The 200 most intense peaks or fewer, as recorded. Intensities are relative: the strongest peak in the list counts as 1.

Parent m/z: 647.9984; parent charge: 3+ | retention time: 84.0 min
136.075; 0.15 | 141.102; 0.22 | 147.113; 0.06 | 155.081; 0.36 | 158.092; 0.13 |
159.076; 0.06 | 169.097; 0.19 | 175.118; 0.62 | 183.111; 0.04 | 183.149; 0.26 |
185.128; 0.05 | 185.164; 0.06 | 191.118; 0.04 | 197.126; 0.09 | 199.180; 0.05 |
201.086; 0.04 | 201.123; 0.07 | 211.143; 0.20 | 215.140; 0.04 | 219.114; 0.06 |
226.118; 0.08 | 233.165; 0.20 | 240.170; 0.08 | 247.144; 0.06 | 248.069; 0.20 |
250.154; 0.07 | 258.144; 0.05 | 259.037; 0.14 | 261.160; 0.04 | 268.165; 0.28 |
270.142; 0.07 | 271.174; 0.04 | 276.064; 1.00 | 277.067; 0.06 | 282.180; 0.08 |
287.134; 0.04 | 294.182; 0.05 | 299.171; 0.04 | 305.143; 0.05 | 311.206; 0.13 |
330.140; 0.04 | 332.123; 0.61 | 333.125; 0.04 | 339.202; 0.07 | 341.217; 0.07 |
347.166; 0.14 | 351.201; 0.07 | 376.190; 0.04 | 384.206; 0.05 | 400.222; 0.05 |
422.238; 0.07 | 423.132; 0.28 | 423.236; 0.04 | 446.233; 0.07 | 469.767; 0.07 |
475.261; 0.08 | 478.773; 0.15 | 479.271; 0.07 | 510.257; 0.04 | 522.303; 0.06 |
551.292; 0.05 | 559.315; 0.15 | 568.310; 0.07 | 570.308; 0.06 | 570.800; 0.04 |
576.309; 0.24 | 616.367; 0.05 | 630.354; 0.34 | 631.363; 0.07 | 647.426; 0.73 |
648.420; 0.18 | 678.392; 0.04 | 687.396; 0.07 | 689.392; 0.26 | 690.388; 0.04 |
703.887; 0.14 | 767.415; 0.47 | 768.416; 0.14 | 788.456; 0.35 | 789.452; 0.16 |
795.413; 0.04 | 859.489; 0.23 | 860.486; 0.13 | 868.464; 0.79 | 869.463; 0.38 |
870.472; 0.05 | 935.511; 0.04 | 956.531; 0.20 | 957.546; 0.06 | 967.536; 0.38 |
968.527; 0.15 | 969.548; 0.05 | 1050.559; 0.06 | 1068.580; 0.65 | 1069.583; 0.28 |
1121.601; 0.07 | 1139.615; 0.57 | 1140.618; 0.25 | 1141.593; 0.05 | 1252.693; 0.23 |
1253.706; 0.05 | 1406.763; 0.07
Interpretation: DC[Carbamidomethyl]FIGPLATVTHALVGDR
Assignment confidence: confident, 99%
Formula: C85H136N24O26S | Theoretical neutral mass: 1940.9778 Da | Cleavages seen: 14 of 17 | Source protein: UDP-3-O-acylglucosamine N-acyltransferase (lpxD, A0A1I7NFW3) | Neutral mass: 1940.973 Da | Stretches of unproven order: D1-C2, G5-P6, G16-D17
Identified fragments: 155.081 int GP, 158.092 y1-NH3, 175.118 y1, 183.111 int TV-H2O, 183.149 int PL-CO, 185.128 int LA, 201.123 int TV, 211.143 int PL, 233.165 int FI-CO, 248.069 a2, 261.160 int FI, 268.165 int IGP, 276.064 b2, 277.067 b2 iso1, 282.180 int PLA, 330.140 y3-NH3, 339.202 int GPLA, 341.217 int ALVG, 347.166 y3, 384.206 y7^2, 423.132 b3, 423.236 int THAL, 446.233 y4, 475.261 y9-H2O^2, 559.315 y5, 570.308 y11^2, 630.354 y6, 631.363 y6 iso1, 703.887 y14^2, 767.415 y7, 768.416 y7 iso1, 868.464 y8, 869.463 y8 iso1, 870.472 y8 iso2, 967.536 y9, 1050.559 y10-H2O, 1068.580 y10, 1069.583 y10 iso1, 1121.601 y11-H2O, 1139.615 y11, 1140.618 y11 iso1, 1252.693 y12, 1253.706 y12 iso1, 1406.763 y14

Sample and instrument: Species of origin: Hyphomicrobium sp. MC8b. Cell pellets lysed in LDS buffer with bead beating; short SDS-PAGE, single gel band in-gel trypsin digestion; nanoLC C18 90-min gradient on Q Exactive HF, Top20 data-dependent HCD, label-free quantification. The peptides come from proteins digested with trypsin. Measured on Q Exactive HF.